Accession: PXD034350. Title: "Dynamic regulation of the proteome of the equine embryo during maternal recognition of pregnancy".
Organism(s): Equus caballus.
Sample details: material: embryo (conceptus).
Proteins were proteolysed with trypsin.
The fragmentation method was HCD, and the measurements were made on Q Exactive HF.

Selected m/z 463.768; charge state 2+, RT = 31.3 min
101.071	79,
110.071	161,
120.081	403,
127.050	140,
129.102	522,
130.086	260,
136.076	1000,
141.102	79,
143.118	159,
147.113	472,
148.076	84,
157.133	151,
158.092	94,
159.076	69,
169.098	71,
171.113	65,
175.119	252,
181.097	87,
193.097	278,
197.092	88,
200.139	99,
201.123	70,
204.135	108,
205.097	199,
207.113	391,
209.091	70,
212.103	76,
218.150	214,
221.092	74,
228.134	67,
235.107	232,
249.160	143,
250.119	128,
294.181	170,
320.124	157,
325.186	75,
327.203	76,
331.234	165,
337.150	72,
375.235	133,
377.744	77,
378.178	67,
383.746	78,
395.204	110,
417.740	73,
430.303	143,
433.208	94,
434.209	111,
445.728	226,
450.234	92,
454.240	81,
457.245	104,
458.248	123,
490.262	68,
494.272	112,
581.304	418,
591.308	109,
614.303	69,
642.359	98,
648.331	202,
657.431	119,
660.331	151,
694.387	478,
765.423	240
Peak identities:
147.113 y1
218.150 y2
331.234 y3
430.303 y4
657.431 y6
377.744 y7^2
129.102 y1-H2O
130.086 y1-NH3
200.139 y2-H2O
201.123 y2-NH3
Proposed peptides:
1. (cam)-DPNIVIAK - 0.30
2. D(cam)PNIVIAK - 0.05
Positional isomers that this scan does not fully resolve.
Precursor neutral mass: 925.521 Da